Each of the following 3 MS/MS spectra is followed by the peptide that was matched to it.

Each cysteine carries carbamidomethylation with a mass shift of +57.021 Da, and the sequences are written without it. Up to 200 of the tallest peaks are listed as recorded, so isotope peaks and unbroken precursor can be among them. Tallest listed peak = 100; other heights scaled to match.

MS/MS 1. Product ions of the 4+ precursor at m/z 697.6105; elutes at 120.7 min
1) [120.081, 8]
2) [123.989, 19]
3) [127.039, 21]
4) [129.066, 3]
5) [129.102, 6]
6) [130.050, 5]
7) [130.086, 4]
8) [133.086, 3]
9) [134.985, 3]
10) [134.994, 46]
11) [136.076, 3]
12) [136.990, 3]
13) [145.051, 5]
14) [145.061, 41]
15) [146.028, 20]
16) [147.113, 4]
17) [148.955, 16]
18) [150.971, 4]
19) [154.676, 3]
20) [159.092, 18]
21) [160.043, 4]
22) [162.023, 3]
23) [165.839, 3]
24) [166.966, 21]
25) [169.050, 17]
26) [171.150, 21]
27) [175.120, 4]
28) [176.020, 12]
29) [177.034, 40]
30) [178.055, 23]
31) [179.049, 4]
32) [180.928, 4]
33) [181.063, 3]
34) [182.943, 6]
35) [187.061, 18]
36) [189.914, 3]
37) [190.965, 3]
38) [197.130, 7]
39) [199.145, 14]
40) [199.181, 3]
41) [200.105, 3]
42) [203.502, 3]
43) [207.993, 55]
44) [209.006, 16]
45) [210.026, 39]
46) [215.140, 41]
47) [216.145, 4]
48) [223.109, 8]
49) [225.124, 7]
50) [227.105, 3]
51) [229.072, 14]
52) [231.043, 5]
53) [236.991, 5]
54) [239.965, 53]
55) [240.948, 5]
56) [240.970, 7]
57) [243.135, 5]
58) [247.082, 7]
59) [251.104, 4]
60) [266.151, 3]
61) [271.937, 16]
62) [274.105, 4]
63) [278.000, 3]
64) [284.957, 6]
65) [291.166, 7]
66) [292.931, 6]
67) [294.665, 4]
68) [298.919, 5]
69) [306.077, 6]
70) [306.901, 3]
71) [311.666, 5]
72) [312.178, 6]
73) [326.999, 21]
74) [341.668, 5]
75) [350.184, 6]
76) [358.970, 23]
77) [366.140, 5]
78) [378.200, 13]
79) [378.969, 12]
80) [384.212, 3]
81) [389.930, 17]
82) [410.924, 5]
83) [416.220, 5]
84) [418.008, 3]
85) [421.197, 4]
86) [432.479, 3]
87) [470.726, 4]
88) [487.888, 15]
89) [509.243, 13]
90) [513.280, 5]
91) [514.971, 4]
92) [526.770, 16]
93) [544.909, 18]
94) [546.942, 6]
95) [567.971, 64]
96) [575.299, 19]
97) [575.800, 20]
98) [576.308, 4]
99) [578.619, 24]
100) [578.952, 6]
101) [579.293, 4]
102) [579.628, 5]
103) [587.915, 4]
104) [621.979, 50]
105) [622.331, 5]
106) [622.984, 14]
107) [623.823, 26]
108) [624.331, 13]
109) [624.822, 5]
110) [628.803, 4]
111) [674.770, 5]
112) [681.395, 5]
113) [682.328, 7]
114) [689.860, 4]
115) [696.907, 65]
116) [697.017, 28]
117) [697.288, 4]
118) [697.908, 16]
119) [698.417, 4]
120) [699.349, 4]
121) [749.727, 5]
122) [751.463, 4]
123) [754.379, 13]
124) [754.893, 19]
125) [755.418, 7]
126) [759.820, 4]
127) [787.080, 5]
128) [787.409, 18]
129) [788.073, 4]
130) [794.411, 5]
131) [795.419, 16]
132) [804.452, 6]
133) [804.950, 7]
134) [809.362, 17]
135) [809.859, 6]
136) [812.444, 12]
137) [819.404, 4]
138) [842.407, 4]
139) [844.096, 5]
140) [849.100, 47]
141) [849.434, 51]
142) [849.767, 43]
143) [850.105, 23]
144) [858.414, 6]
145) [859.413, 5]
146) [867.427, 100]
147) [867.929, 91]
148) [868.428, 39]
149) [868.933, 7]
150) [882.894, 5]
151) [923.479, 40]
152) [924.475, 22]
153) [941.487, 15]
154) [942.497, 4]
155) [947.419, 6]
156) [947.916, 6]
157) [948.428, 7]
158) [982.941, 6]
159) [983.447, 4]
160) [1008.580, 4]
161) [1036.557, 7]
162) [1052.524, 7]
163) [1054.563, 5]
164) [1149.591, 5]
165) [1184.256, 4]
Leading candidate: ELWDRLQIPEEEREAVATIMSGSK [90%]
Elemental formula: C120H195N33O41S; Cleavages seen: 12 of 23; Source protein: Protein regulator of cytokinesis 1 (PRC1, O43663); Organism: Homo sapiens; Order not shown by the fragments: E1-L2, D4-Q7, P9-E10, E12-V16, A17-T18, G22-S23
Annotation: 147.113: y1; 291.166: y3; 378.200: y4; 509.243: y5; 622.331: y6; 311.666: y6 2+; 794.411: y8; 689.860: y13 2+; 754.379: y14 2+; 867.427: y16 2+; 578.619: y16 3+; 787.080: y21 3+; 849.100: y22 3+; 243.135: b2; 941.487: b7; 1054.563: b8; 129.102: y1-H2O; 130.086: y1-NH3; 858.414: y16-H2O 2+; 225.124: b2-H2O; 682.328: b5-H2O; 341.668: b5-H2O 2+; 795.419: b6-H2O; 923.479: b7-H2O; 1036.557: b8-H2O; 215.140: a2; 513.280: internal-DRLQ; 159.092: immonium W; 216.145: a2 isotope; 578.952: y16 3+ isotope; 849.434: y22 3+ isotope; 849.767: y22 3+ 2nd isotope; 850.105: y22 3+ 3rd isotope; 867.929: y16 2+ isotope; 868.428: y16 2+ 2nd isotope; 868.933: y16 2+ 3rd isotope; 924.475: b7-H2O isotope; 942.497: b7 isotope

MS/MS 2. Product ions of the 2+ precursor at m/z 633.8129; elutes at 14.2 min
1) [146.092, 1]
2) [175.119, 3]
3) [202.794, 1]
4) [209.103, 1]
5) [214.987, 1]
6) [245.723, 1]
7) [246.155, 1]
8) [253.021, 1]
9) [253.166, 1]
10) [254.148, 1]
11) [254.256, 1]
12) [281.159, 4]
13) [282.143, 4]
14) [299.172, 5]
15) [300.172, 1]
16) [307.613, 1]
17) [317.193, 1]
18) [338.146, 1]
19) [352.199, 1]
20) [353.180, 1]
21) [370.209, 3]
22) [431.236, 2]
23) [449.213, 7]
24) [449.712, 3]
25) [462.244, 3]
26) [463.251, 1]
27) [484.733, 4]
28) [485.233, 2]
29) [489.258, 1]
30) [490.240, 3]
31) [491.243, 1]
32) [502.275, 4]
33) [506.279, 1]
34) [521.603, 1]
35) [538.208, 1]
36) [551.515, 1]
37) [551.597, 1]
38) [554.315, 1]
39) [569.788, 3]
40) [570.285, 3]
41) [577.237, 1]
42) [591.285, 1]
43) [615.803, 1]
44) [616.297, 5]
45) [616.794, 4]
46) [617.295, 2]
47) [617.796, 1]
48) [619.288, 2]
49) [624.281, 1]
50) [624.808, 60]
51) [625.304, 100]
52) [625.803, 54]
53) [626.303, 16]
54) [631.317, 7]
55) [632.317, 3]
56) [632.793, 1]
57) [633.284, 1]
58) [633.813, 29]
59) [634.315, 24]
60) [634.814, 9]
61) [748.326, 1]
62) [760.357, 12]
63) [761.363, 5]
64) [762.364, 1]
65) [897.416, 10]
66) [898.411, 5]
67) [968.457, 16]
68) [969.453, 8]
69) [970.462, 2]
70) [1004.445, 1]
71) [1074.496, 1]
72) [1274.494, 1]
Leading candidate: [Acetyl]-QKAHEEANAAR [95%]
Elemental formula: C51H83N19O19; Cleavages seen: 9 of 10; Source protein: U4/U6 small nuclear ribonucleoprotein Prp3 (PRPF3, O43395); Organism: Homo sapiens; Order not shown by the fragments: Q1-K2
Annotation: 175.119: y1; 246.155: y2; 317.193: y3; 431.236: y4; 502.275: y5; 631.317: y6; 760.357: y7; 897.416: y8; 449.213: y8 2+; 968.457: y9; 484.733: y9 2+; 299.172: b2; 370.209: b3; 281.159: b2-H2O; 282.143: b2-NH3; 352.199: b3-H2O; 353.180: b3-NH3; 489.258: b4-H2O; 490.240: b4-NH3; 619.288: b5-NH3; 748.326: b6-NH3; 1004.445: b9-NH3; 1074.496: b10-H2O; 624.808: precursor-H2O 2+; 625.304: precursor-NH3 2+; 633.813: precursor 2+; 209.103: internal-AH; 338.146: internal-AHE; 300.172: b2 isotope; 449.712: y8 2+ isotope; 485.233: y9 2+ isotope; 491.243: b4-NH3 isotope; 625.803: precursor-NH3 2+ isotope; 626.303: precursor-NH3 2+ 2nd isotope; 632.317: y6 isotope; 634.315: precursor 2+ isotope; 634.814: precursor 2+ 2nd isotope; 761.363: y7 isotope; 762.364: y7 2nd isotope; 969.453: y9 isotope; 970.462: y9 2nd isotope

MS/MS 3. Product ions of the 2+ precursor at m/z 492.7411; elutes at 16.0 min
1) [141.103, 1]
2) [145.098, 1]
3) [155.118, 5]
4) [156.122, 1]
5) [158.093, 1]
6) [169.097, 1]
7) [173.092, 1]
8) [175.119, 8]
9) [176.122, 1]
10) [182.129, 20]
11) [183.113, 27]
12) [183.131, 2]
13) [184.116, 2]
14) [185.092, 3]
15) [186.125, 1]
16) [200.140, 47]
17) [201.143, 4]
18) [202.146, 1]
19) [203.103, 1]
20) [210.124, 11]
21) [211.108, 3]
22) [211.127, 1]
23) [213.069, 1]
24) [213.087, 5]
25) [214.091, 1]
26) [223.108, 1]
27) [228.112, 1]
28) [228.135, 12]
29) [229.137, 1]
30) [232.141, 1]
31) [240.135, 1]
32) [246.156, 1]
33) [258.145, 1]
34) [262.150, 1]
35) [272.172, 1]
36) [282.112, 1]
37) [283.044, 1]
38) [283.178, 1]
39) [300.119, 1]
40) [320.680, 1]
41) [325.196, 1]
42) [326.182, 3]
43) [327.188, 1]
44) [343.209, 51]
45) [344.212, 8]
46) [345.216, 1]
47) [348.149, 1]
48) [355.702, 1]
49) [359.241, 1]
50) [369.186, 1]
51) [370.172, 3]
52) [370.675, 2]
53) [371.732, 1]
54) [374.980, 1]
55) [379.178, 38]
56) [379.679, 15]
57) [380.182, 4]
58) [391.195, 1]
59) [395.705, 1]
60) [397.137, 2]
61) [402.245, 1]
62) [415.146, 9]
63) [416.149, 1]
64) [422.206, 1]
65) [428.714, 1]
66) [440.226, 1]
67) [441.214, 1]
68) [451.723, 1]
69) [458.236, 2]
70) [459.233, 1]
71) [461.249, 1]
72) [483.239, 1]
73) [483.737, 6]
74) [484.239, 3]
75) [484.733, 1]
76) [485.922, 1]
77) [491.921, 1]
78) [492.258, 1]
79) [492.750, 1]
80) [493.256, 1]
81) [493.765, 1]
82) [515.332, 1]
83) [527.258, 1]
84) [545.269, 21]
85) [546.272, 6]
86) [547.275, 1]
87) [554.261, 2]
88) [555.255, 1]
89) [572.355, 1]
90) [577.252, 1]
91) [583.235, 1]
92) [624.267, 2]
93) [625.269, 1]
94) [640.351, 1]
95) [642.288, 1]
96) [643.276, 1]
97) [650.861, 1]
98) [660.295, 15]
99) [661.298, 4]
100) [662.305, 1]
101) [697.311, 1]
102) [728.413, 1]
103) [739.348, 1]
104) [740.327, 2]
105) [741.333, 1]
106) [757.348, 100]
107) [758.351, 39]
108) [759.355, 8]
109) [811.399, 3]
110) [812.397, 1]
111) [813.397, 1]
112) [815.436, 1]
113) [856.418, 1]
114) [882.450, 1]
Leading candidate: QVPDSDPAR [99%]
Elemental formula: C40H65N13O16; Cleavages seen: 8 of 8; Source protein: Melanoma-associated antigen 1 (MAGEA1, P43355); Organism: Homo sapiens; Order not shown by the fragments: none
Annotation: 175.119: y1; 246.156: y2; 343.209: y3; 458.236: y4; 545.269: y5; 660.295: y6; 757.348: y7; 379.178: y7 2+; 856.418: y8; 428.714: y8 2+; 228.135: b2; 158.093: y1-NH3; 325.196: y3-H2O; 326.182: y3-NH3; 440.226: y4-H2O; 441.214: y4-NH3; 527.258: y5-H2O; 642.288: y6-H2O; 740.327: y7-NH3; 370.172: y7-H2O 2+; 210.124: b2-H2O; 211.108: b2-NH3; 422.206: b4-H2O; 624.267: b6-H2O; 200.140: a2; 483.737: precursor-H2O 2+; 141.103: internal-PA-CO; 169.097: internal-PA; 185.092: internal-PD-CO; 213.087: internal-PD; 300.119: internal-PDS; 415.146: internal-PDSD; 583.235: internal-PDSDPA; 176.122: y1 isotope; 201.143: a2 isotope; 202.146: a2 2nd isotope; 211.127: b2-H2O isotope; 214.091: internal-PD isotope; 229.137: b2 isotope; 327.188: y3-NH3 isotope; 344.212: y3 isotope; 345.216: y3 2nd isotope; 370.675: y7-H2O 2+ isotope; 379.679: y7 2+ isotope; 380.182: y7 2+ 2nd isotope; 416.149: internal-PDSD isotope; 484.239: precursor-H2O 2+ isotope; 546.272: y5 isotope; 547.275: y5 2nd isotope; 625.269: b6-H2O isotope; 661.298: y6 isotope; 662.305: y6 2nd isotope; 741.333: y7-NH3 isotope; 758.351: y7 isotope; 759.355: y7 2nd isotope

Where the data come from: The biological material was derived from Homo sapiens. Proteolytic enzyme: trypsin. Which fragmentation method? HCD.